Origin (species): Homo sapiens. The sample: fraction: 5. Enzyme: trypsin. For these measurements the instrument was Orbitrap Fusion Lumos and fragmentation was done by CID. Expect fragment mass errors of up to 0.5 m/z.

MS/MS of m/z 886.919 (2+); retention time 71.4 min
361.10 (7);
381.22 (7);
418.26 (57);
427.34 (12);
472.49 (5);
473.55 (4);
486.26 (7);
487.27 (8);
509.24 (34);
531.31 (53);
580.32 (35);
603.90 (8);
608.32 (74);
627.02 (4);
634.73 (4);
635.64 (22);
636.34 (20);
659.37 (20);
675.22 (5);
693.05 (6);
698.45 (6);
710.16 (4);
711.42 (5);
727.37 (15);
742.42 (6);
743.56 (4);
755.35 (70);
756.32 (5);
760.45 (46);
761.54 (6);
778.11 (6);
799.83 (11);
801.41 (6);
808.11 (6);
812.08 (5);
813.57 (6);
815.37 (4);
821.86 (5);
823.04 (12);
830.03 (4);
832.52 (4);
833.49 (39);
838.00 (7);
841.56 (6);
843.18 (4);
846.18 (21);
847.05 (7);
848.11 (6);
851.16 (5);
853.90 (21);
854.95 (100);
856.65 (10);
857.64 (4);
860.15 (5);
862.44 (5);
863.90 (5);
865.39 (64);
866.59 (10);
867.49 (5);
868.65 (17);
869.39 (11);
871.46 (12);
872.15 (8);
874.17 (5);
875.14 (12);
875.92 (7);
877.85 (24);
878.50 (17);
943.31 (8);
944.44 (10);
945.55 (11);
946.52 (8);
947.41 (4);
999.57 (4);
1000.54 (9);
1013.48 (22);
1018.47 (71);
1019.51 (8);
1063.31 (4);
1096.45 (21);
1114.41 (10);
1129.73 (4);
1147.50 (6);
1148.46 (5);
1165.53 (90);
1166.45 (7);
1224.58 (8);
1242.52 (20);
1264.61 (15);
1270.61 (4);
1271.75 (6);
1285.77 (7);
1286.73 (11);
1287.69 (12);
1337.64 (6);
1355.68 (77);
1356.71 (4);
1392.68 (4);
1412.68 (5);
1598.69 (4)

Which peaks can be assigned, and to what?
y3+ +GER 361.10, y4+ +G 418.26, y5+ +I 531.31, y6+ +Q 659.37, y7+ +T 760.45, y9+ +EE 1018.47, y10+ +F 1165.53, y11+ +V 1264.61, y12+ +Q 1392.68, b1+ +[+229.1629]-C[+47.9847] 381.22, b2+ +Q 509.24, b3+ +V 608.32, b4+ +F 755.35, b6+ +EE 1013.48, b7+ +T 1114.41, b8+ +Q 1242.52, b9+ +I 1355.68, b10+ +G 1412.68, b12+ +GE 1598.69, y7-H2O+ 742.42, y8-H2O+ 871.46, y9-H2O+ 1000.54, y10-H2O+ 1147.50, b7-H2O+ 1096.45, b8-H2O+ 1224.58, b9-H2O+ 1337.64, a3+ 580.32, a4+ 727.37, precursor-H2O++ 877.85, b4+ isotope 756.32, y7+ isotope 761.54, y9+ isotope 1019.51, y10+ isotope 1166.45, b9+ isotope 1356.71

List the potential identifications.
[+229.1629]-C[+47.9847]QVFEETQIGGER
Reliability: 0.90
Lower-ranked matches: none found

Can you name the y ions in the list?
y3, y4, y5, y6, y7, y9, y10, y11 and y12.

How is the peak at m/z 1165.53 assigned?
m/z 1165.53 is identified as y10+, representing the last 10 residues (FEETQIGGER), charge 1+.

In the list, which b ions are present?
b1, b2, b3, b4, b6, b7, b8, b9, b10 and b12.